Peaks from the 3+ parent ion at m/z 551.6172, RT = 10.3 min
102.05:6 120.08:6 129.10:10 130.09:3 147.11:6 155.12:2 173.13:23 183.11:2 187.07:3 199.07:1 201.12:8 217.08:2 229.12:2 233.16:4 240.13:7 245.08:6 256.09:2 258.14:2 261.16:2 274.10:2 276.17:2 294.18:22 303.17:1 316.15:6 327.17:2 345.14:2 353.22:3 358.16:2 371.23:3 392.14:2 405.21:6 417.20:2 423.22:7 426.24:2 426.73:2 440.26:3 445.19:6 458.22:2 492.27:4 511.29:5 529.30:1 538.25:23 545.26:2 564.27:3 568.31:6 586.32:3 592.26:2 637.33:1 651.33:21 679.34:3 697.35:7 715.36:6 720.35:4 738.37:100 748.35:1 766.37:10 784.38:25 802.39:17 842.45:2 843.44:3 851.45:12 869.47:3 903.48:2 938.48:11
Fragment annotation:
a1 102.05
imm(F) 120.08
y1-H2O 129.10
y1-NH3 130.09
y1 147.11
internal-LS-CO 173.13
internal-LS-H2O 183.11
internal-GE 187.07
internal-ES-H2O 199.07
internal-LS 201.12
internal-ES 217.08
internal-LD 229.12
b2-H2O 240.13
internal-DE 245.08
internal-GES-H2O 256.09
b2 258.14
internal-GES 274.10
y2-H2O 276.17
y2 294.18
internal-SLD 316.15
internal-SAGE 345.14
b3-H2O 353.22
internal-LDE 358.16
b3 371.23
internal-DEF 392.14
y3-H2O 405.21
internal-ESIS 417.20
y3 423.22
internal-SLDE 445.19
b5-H2O 511.29
b5 529.30
y4 538.25
b6-H2O 568.31
b6 586.32
y5 651.33
b7-H2O 697.35
b7 715.36
y6-H2O 720.35
y6 738.37
b8-H2O 784.38
b8 802.39
y7 851.45
y8 938.48
First choice: EKLSAGESISLDEFK (prob. 0.99)
Modified residues: none
Elemental formula: C72H117N17O27
Theoretical neutral mass: 1651.8305 Da
Precursor error: -0.4 ppm
Share of listed intensity explained: 88%
Measured neutral mass: 1651.830 Da

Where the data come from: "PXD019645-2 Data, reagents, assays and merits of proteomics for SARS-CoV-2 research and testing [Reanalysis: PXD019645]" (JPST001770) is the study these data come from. The study provides deep-scale proteomes of cell lines used in SARS-CoV-2 research (Calu-3, Caco-2, ACE2-transfected A549 and Vero E6) and follows proteome changes in Vero E6 cells on viral infection. It also builds spectral libraries for DIA and PRM assays of SARS-CoV-2 proteins. The sample was digested using trypsin. Spectrometer: Orbitrap Fusion Lumos.